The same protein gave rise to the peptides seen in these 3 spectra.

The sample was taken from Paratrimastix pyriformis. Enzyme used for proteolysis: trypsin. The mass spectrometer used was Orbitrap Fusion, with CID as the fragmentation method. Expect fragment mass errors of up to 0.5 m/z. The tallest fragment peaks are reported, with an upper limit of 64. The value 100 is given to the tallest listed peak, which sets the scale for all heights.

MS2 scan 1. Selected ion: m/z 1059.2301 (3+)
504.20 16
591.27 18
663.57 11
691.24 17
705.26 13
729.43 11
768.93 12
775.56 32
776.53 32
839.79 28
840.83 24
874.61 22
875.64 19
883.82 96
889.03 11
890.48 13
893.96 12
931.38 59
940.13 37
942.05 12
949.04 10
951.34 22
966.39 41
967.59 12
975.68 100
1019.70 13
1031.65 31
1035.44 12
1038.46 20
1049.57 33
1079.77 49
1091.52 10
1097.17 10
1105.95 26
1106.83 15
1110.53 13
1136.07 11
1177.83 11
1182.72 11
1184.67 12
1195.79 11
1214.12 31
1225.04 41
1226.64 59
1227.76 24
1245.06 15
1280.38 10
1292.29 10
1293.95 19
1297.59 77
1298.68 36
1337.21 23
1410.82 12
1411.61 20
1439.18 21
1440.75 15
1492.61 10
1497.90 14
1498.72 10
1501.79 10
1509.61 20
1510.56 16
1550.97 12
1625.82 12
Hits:
#1 (tmt)-EQLEGRPTIALLQSIAFLC(cam)TNSPTMR: confident, 99%
Fragment annotation:
y4+: 504.20
y5+: 591.27
y6+: 705.26
b4+: 729.43
b14-H2O++: 874.61
b14++: 883.82
b15++ or y25+++: 940.13
y8+: 966.39
y8+ isotope: 967.59
b16++: 975.68
b17++: 1049.57
y9+: 1079.77
b18++: 1105.95
y21++: 1195.79
y10+: 1226.64
y10+ isotope: 1227.76
y11+: 1297.59
y11+ isotope: 1298.68
y12+: 1410.82
y13+: 1497.90
y13+ isotope: 1498.72
b12+: 1550.97
y14+: 1625.82

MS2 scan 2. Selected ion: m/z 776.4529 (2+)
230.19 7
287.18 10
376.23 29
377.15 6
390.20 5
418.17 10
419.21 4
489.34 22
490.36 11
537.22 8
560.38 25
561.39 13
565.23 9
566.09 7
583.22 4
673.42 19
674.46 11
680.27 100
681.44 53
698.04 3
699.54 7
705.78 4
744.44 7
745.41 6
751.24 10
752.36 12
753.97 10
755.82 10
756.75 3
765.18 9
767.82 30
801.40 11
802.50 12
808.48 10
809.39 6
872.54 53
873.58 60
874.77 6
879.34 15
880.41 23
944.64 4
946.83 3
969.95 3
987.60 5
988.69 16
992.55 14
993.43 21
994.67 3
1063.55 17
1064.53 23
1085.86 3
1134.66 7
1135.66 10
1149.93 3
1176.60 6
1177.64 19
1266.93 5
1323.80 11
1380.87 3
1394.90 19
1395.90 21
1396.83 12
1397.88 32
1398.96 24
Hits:
#1 (tmt)-GMFDAGALALK(tmt): confident, 99%
Fragment annotation:
b1+: 287.18
y1+: 376.23
y1+ isotope: 377.15
a2+: 390.20
b2+: 418.17
b2+ isotope: 419.21
y2+: 489.34
a3+: 537.22
y3+: 560.38
b3+: 565.23
y4+: 673.42
b4+: 680.27
b4+ isotope: 681.44
y5+: 744.44
b5+: 751.24
y6+: 801.40
b6+: 808.48
b6+ isotope: 809.39
y7+: 872.54
b7+: 879.34
y8+: 987.60
b8+: 992.55
b9+: 1063.55
y9+: 1134.66
b10+: 1176.60

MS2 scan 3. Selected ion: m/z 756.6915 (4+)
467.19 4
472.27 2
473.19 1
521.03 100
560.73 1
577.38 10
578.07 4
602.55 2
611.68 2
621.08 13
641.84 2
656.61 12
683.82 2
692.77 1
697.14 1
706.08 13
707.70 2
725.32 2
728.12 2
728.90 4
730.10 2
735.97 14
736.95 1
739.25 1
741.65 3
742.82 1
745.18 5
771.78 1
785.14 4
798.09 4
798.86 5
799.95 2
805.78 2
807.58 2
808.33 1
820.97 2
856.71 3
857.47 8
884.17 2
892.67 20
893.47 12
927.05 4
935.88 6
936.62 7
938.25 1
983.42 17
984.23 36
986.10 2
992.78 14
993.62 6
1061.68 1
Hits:
#1 (tmt)-HDDPALLETYASAVASLPPLK(tmt)K(tmt): confident, 99%
Fragment annotation:
y5++: 521.03
y6++: 577.38
y7++: 621.08
y8++: 656.61
y9++: 706.08
y10++: 741.65
y11++: 785.14
b13++: 807.58
b15++: 892.67
b16-H2O++: 927.05
b16++: 935.88
b17-H2O++: 983.42
b17++: 992.78

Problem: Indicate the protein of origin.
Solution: Uncharacterized protein (PAPYR_4690, A0ABQ8UJJ0).

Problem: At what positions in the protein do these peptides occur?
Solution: GMFDAGALALK (36-46), EQLEGRPTIALLQSIAFLCTNSPTMR (631-656), HDDPALLETYASAVASLPPLKK (673-694).

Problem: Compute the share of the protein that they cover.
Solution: 59 of 694 residues covered (9%).